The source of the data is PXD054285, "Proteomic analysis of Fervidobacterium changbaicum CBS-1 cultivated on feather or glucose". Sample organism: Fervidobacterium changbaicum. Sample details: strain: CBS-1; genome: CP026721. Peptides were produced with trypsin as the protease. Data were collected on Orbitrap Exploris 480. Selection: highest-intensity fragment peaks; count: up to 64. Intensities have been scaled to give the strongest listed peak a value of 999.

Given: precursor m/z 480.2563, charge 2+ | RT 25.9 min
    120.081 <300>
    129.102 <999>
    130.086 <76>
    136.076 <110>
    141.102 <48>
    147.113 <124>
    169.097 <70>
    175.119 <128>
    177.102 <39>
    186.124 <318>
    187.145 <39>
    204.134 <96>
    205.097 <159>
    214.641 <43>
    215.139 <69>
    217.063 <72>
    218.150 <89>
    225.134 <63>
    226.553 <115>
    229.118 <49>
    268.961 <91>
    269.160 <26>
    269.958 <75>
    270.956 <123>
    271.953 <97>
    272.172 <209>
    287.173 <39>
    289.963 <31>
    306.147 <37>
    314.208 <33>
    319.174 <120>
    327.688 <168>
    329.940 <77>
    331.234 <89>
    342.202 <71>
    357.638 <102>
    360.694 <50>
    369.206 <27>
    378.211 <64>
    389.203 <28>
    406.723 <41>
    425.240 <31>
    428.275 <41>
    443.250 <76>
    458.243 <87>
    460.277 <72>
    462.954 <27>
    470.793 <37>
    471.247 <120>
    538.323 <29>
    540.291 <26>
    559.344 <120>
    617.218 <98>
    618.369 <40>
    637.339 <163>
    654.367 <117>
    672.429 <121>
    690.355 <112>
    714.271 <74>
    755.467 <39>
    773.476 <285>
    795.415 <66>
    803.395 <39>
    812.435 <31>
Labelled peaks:
175.12	y1 +R
272.17	y2 +P
428.28	y3 +R
654.37	y5 +PE
327.69	y5²⁺
378.21	y6²⁺ +T
812.44	y7 +G
406.72	y7²⁺
205.10	b2 +FG
306.15	b3 +T
540.29	y4-NH3
637.34	y5-NH3
319.17	y5-NH3²⁺
369.21	y6-H2O²⁺
795.42	y7-NH3
177.10	a2
471.25	prec-H2O²⁺
120.08	Imm-F
Peptide candidates: {"FGTPERPR": "99%"}
Mods: none; Elemental formula: C42H66N14O12; Calculated mass: 958.4985 Da; Matched intensity: 29%; From protein: Large ribosomal subunit protein uL18 (rplR, A0ABX5QRI0)